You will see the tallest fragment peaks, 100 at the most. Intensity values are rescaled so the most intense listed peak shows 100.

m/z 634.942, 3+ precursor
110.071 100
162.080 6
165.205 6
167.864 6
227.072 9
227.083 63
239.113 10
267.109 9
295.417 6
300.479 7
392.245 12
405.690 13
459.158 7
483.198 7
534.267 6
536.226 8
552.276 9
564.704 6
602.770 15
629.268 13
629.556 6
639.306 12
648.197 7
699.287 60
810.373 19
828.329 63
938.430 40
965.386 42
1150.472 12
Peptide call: [+304.2071]-SC[+57.0215]SNGQHEYGSC[+57.0215]GR
Estimated confidence: 99%
Mods: a TMTpro tag on the N-terminus, carbamidomethylation on C2 and carbamidomethylation on C12
Calculated mass: 1901.8069 Da
Cleavages seen: 9 of 13
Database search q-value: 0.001
Protein's organism: Homo sapiens
Neutral mass: 1901.804 Da
Fragment annotation: 110.071 [imm. H] | 239.113 [HE-CO internal] | 267.109 [HE internal] | 392.245 [b1] | 483.198 [y8++] | 534.267 [b2-H2O] | 536.226 [y5] | 552.276 [b2] | 602.770 [b8++] | 629.268 [precursor-NH3+++] | 639.306 [b3] | 699.287 [y6] | 810.373 [b5] | 828.329 [y7] | 938.430 [b6] | 965.386 [y8] | 1150.472 [y10]

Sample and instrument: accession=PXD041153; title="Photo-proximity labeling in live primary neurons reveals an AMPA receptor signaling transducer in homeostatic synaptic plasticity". Sample from Rattus norvegicus. Conditions of this sample: material: primary neurons. Peptides were generated by digestion with trypsin. Run on Orbitrap Exploris 480. Peaks come from MaxQuant's processed lists, in which most multiply charged fragments are given as 1+.